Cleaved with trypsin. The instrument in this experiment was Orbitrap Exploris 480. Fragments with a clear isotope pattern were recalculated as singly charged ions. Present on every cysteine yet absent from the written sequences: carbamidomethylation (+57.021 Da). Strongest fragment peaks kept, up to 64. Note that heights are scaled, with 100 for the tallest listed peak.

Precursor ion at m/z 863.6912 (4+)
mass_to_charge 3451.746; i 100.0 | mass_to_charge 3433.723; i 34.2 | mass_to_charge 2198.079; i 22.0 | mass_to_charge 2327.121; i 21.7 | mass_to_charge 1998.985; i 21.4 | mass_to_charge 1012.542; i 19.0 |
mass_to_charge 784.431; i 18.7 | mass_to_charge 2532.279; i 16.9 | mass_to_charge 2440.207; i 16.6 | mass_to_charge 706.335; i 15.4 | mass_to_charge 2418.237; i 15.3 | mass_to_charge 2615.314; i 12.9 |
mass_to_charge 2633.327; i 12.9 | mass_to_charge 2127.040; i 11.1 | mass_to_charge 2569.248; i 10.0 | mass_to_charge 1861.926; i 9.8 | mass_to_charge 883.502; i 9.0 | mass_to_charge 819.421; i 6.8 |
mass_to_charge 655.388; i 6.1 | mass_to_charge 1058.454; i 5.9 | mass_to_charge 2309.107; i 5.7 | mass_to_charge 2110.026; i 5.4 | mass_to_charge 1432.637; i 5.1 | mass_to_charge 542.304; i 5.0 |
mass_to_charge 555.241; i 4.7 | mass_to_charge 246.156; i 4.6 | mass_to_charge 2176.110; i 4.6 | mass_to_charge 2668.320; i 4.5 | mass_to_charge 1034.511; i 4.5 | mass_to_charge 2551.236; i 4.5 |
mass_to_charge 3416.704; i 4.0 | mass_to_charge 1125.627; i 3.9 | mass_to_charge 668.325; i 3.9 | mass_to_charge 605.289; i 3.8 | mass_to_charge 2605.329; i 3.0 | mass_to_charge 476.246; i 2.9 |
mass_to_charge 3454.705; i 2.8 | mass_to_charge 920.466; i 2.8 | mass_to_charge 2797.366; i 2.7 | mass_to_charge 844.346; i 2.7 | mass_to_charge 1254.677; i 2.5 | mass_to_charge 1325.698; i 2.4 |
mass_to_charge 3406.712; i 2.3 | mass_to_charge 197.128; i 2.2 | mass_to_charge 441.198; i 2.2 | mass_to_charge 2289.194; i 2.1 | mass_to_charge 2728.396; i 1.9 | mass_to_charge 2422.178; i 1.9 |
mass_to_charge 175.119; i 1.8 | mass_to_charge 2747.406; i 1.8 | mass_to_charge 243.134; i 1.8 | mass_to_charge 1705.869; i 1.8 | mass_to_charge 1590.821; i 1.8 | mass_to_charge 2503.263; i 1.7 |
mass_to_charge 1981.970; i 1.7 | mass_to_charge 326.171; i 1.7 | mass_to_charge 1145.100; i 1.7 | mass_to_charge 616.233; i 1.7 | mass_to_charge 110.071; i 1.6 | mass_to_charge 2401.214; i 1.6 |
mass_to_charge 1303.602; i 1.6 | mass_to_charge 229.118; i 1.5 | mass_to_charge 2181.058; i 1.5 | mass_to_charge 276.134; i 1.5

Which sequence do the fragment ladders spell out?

Precursor: m/z 863.6912; charge: 4+; neutral mass: 3450.736 Da.

The y series is read from the C-terminus and starts from water plus a proton (19.018):
y1 175.119: +156.101 = R
y2 246.156: +71.037 = A
y4 476.246: +230.090 = a mass that would fit E + T, or M + V
y5 605.289: +129.043 = E
y6 706.335: +101.046 = T
y7 819.421: +113.086 = L/I
y8 920.466: +101.045 = T
y9 1034.511: +114.045 = N
y 1861.926: +827.415 = an open gap
y 1998.985: +137.059 = H
y 2127.040: +128.055 = Q
y 2198.079: +71.039 = A
y 2327.121: +129.042 = a gap consistent with E
y 2440.207: +113.086 = L/I
y 2569.248: +129.041 = E
y 2668.320: +99.072 = V
y 2797.366: +129.046 = E
Last y ion to MH+: 654.38 = an open gap

The b ladder begins at 1.007 (a proton) and is read from the N-terminus:
b 542.304: +541.297 = an open gap
b 655.388: +113.084 = L/I
b 784.431: +129.043 = E
b 883.502: +99.071 = V
b 1012.542: +129.040 = E
b 1125.627: +113.085 = L/I
b 1254.677: +129.050 = a gap consistent with E
b 1325.698: +71.021 = A
b 1590.821: +265.123 = a mass that would fit H + Q
b 2176.110: +585.289 = an open gap
b 2289.194: +113.084 = L/I
b 2418.237: +129.043 = E
b 2532.279: +114.042 = N
b 2633.327: +101.048 = T

That gives [541.297]LEVEL[129.050]AQH[585.289]LENTLTE[230.090]AR; these steps do not settle the rest. L = Leu or Ile.

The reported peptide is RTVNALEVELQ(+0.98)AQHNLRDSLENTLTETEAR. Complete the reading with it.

Gap 541.297 -> RTVNA (541.297)
Gap 129.050 -> Q(+0.98) (129.043)
Gap 585.289 -> NLRDS (585.287)
Gap 230.090 -> TE (230.090)
Its calculated mass is 3450.734 Da, and the precursor gives 3450.736.

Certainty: 99%
What each peak is:
3451.746 p
2198.079 y19
2327.121 y20
1998.985 y17
1012.542 b9
784.431 b7
2532.279 b22
2440.207 y21
706.335 y6
2418.237 b21
2615.314 b23-H2O
2633.327 b23
2127.040 y18
2569.248 y22
1861.926 y16
883.502 b8
819.421 y7
655.388 b6
2309.107 y20-H2O
2110.026 y18-NH3
542.304 b5
246.156 y2
2176.110 b19
2668.320 y23
1034.511 y9
2551.236 y22-H2O
1125.627 b10
605.289 y5
2605.329 a23
476.246 y4
920.466 y8
2797.366 y24
1254.677 b11
1325.698 b12
2289.194 b20
2728.396 b24-H2O
2422.178 y21-H2O
175.119 y1
243.134 internal-LE
1590.821 b14
1981.970 y17-NH3
1145.100 b20++
110.071 immonium H
2401.214 b21-NH3
229.118 internal-EV
2181.058 y19-NH3